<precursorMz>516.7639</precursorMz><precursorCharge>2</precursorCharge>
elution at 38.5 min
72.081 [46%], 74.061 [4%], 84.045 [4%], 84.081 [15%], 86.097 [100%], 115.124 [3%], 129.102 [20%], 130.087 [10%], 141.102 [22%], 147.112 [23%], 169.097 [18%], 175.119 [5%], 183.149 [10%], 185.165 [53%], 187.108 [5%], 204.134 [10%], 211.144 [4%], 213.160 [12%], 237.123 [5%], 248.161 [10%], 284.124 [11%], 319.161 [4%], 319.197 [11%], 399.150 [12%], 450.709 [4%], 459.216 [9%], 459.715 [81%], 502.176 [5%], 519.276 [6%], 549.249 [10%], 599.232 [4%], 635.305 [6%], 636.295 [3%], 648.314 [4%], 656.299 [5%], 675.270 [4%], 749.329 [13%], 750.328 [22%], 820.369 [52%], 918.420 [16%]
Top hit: VIGDVTEDGK 99%
Elemental formula: C43H73N11O18
Theoretical neutral mass: 1031.5135 Da
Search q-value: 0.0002
Observed mass: 1031.513 Da
Identified fragments: 72.081 = imm V, 74.061 = imm T, 84.045 = imm E-H2O, 84.081 = imm K-NH3, 86.097 = imm L/I, 129.102 = y1-H2O, 130.087 = y1-NH3, 147.112 = y1, 185.165 = a2, 187.108 = y2-NH3, 204.134 = y2, 213.160 = b2, 319.161 = y3, 549.249 = y5, 648.314 = y6, 820.369 = y8

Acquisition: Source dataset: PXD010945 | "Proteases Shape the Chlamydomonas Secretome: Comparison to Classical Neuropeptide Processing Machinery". Sample origin: Chlamydomonas reinhardtii. The sample: material: soluble secretome of mating gametes; extract: SDS-PAGE gel slice, tryptic digest. The sample was digested using trypsin. Measured on Orbitrap Fusion.